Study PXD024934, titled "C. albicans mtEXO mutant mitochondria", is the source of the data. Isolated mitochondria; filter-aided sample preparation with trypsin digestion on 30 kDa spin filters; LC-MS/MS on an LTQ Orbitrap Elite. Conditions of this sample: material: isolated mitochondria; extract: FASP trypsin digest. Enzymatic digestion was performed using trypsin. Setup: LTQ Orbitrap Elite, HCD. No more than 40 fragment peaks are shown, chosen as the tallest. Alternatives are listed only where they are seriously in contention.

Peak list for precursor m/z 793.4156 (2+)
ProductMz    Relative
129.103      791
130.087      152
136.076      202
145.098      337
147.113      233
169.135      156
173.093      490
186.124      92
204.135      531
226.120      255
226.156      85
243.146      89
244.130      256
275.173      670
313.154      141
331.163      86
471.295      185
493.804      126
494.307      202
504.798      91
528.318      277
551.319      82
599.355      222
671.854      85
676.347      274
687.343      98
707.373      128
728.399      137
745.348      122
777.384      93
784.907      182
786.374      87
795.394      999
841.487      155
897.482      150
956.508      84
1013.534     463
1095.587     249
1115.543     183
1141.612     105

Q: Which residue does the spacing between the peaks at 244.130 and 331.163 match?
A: The interval measures 87.033 and matches serine (S), residue mass 87.032.

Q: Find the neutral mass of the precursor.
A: Using (m/z − 1.00728) × 2, the mass is 1584.817 Da.

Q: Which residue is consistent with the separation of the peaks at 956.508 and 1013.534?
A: The separation is 57.026, consistent with glycine (G) at residue mass 57.021.

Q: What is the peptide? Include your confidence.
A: TAASNKGDIEAGPVAGK
Certainty: almost certain

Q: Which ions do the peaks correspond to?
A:
y(1)-H2O 129.103
y(3) 275.173
y(2) 204.135
b(2) 173.093
y(11) 1013.534
a(2) 145.098
y(6) 528.318
b(3) 244.130
b(3)-H2O 226.120
y(1) 147.113
y(7) 599.355
y(5) 471.295
b(12) 1115.543
parent-NH3^2 784.907
y(9) 841.487
y(1)-NH3 130.087
b(4)-H2O 313.154
y(8) 728.399
y(15)^2 707.373
b(8) 745.348
y(2)-H2O 186.124
NK internal 243.146
b(4) 331.163
y(14)^2 671.854
y(10) 956.508

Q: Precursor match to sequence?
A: That is an error of +3.7 ppm, since the calculated m/z is 793.4127.

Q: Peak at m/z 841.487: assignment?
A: Ion: y(9). m/z: 841.487. Corresponds to the last 9 residues (IEAGPVAGK), charge 1+.